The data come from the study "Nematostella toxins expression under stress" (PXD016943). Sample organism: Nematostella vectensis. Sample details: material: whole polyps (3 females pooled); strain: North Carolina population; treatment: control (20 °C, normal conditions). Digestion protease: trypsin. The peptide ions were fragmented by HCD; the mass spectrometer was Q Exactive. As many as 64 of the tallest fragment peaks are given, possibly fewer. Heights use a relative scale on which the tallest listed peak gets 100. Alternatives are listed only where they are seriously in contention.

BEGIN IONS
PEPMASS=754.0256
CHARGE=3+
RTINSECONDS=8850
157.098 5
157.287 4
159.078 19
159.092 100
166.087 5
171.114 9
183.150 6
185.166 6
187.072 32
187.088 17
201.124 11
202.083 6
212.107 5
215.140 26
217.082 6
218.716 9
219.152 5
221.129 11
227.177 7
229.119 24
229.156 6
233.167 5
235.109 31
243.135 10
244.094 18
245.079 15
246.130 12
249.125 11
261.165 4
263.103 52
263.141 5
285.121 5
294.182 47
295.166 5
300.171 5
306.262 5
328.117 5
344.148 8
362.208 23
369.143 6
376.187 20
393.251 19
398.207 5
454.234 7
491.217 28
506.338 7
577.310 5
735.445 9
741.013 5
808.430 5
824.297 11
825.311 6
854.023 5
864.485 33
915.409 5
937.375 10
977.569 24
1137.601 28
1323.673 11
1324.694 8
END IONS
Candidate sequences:
#1 GETDEEYIWC[+57.0215]IEQTLVFK, near certain, 99%
Formula: C102H150N22O34S | Error: +6.4 ppm | Share of listed intensity explained: 49% | Bond coverage: 10 of 17 | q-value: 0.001 | Protein: Adenosylhomocysteinase (NEMVEDRAFT_v1g234207, A7RME1) | Protein's organism: Nematostella vectensis | Neutral mass: 2259.055 Da | Order not shown by the fragments: G1-E2, T3-Y7, Q13-T14, F17-K18
Peak labels: 294.18 y_2 +FK | 393.25 y_3 +V | 506.34 y_4 +L | 735.45 y_6 +QT | 864.49 y_7 +E | 977.57 y_8 +I | 1137.60 y_9 +C[+57.0215] | 1323.67 y_10 +W | 187.07 b_2 +GE | 824.30 b_7 | 937.38 b_8 +I | 159.08 a_2 | 215.14 internal TL | 217.08 internal TD | 243.14 internal IE | 245.08 internal DE | 300.17 internal IW | 159.09 imm W